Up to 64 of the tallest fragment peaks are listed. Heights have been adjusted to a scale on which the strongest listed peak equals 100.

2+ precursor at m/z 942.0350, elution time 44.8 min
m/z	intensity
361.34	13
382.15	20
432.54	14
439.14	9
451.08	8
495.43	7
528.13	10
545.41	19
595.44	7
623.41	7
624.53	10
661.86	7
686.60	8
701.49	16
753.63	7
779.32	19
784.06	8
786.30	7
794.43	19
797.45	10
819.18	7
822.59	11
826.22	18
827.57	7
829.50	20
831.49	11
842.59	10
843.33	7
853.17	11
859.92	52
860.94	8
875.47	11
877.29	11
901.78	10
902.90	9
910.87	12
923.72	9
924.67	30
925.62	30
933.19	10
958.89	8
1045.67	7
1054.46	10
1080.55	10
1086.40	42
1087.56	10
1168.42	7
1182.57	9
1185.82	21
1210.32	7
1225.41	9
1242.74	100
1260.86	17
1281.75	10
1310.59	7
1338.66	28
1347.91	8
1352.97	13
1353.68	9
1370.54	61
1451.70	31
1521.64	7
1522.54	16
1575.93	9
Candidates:
1. AGALSIQGVQEQGVIATIK (prob. 99%)
Chemical formula: C82H143N23O27
Theoretical neutral mass: 1882.0524 Da
Share of listed intensity explained: 52%
Neutral mass: 1882.055 Da
Residues the ladder does not order: A1-A3, S5-I6, Q10-E11, G13-V14, T17-K19
Peak identities:
mz,ion
361.34,y3
382.15,b5-H2O
432.54,y4
495.43,b6-H2O
545.41,y5
623.41,b7-H2O
624.53,b7-NH3
701.49,y7
779.32,b9-H2O
786.30,y15²⁺
797.45,b9
829.50,y8
842.59,y16²⁺
933.19,parent-H2O²⁺
1054.46,b11
1086.40,y10
1087.56,y10+i
1182.57,b12
1185.82,y11
1242.74,y12
1310.59,a14
1338.66,b14
1353.68,y13-NH3
1370.54,y13
1451.70,b15

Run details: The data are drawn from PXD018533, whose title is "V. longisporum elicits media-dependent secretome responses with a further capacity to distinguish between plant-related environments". The sample was sourced from Verticillium longisporum. Proteins were proteolysed with trypsin. The peptide ions were fragmented by CID; the mass spectrometer was LTQ Orbitrap Velos. Fragment tolerance: 0.5 m/z.